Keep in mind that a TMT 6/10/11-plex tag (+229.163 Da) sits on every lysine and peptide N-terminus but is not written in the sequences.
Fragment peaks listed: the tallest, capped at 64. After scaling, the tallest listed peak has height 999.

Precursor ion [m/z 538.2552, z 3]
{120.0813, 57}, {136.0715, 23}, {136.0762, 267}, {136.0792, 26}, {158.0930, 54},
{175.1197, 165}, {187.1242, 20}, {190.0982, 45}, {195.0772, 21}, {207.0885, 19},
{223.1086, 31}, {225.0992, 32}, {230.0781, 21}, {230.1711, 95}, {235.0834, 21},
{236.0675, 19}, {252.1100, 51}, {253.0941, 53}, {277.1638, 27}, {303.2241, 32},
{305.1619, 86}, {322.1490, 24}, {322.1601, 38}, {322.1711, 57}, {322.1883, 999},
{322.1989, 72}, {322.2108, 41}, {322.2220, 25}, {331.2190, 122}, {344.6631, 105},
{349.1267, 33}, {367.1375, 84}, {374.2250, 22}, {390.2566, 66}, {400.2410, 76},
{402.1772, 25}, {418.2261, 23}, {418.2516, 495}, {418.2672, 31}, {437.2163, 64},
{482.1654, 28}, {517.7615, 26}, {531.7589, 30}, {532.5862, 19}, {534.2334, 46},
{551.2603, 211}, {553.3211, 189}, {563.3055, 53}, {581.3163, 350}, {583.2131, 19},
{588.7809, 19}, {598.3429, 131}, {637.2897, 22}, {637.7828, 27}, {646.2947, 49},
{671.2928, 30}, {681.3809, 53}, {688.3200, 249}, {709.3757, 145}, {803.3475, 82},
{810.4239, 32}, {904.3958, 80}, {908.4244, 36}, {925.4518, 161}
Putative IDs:
- TSYQTDHNDFR	99%
PTMs: only the fixed ones
Theoretical neutral mass: 1611.7480 Da
Mass error: -2.6 ppm
Share of listed intensity explained: 86%
Backbone bonds with an ion: 10 of 10
Protein's organism: Drosophila melanogaster
Neutral mass: 1611.744 Da
Annotated peaks: y1 at 175.1197 | y2 at 322.1883 | y3 at 437.2163 | y4 at 551.2603 | y5 at 688.3200 | y5++ at 344.6631 | y6 at 803.3475 | y6++ at 402.1772 | y7 at 904.3958 | b1 at 331.2190 | b2 at 418.2516 | b3 at 581.3163 | b4 at 709.3757 | b5 at 810.4239 | b6 at 925.4518 | b7++ at 531.7589 | b8++ at 588.7809 | b9++ at 646.2947 | y1-NH3 at 158.0930 | y2-NH3 at 305.1619 | y4-NH3 at 534.2334 | y5-NH3 at 671.2928 | b2-H2O at 400.2410 | b3-H2O at 563.3055 | b6-NH3 at 908.4244 | b9-H2O++ at 637.2897 | b9-NH3++ at 637.7828 | a1 at 303.2241 | a2 at 390.2566 | a3 at 553.3211 | a4 at 681.3809 | precursor-NH3+++ at 532.5862 | int(DH-CO) at 225.0992 | int(ND) at 230.0781 | int(HN) at 252.1100 | int(DH) at 253.0941 | int(DHN) at 367.1375 | int(DHND) at 482.1654 | Imm-F at 120.0813 | Imm-Y at 136.0762 | tag ion at 230.1711

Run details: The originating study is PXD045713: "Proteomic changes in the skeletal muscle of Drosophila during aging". The sample derives from Drosophila melanogaster. Experimental condition: run type: fraction series; strain: w1118; material: thorax (skeletal muscle), male; mixed conditions: age 1 week and 8 weeks; fraction: 3. Enzymatic digestion was performed using trypsin. Spectra from Orbitrap Fusion, fragmentation method HCD.